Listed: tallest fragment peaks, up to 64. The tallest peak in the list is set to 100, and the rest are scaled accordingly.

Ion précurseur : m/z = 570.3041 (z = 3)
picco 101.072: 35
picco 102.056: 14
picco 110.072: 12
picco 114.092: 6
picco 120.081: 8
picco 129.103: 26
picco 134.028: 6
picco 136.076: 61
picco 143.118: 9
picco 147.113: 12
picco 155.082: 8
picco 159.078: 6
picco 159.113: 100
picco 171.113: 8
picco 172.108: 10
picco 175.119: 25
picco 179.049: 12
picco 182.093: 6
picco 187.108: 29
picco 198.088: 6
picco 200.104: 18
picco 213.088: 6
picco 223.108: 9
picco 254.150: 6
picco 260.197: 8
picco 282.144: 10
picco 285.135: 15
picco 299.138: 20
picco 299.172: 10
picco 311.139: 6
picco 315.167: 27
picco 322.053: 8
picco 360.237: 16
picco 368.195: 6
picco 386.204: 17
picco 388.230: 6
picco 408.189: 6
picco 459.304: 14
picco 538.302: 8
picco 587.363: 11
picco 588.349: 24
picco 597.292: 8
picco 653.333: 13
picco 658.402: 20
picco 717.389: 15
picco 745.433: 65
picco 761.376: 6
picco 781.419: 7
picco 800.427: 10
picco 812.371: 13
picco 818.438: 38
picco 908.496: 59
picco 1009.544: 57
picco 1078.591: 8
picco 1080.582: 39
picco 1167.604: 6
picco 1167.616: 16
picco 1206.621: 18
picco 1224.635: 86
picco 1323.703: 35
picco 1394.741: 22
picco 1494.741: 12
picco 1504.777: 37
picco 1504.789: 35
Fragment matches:
175.119 y1+
360.237 y3+
459.304 y4+
587.363 y5+
658.402 y6+
745.433 y7+
908.496 y8+
1009.544 y9+
1080.582 y10+
1167.616 y11+
1224.635 y12+
1323.703 y13+
1394.741 y14+
187.108 b2+
315.167 b3+
386.204 b4+
172.108 y3-NH3++
1206.621 y12-H2O+
1504.789 y15-H2O+
368.195 b4-H2O+
159.113 a2+
143.118 int. AV-CO
159.078 int. SA
171.113 int. AV
200.104 int. QA
299.172 int. VQA
101.072 Imm-Q
136.076 Imm-Y
ID: SVQAVGSATYSAQVGKR
Match confidence: 0.99
Not ruled out: nothing close
Modifications: none; Calculated mass: 1707.8904 Da; Bonds covered: 14 of 16

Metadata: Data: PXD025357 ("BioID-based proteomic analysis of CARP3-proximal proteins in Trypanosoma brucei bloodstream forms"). The material is from Trypanosoma brucei. Conditions of this sample: material: cells; time: bloodstream form. enzyme=trypsin. Acquisition instrument: Q Exactive. The peak lists were processed by MaxQuant, which moves fragments of known charge to their 1+ m/z.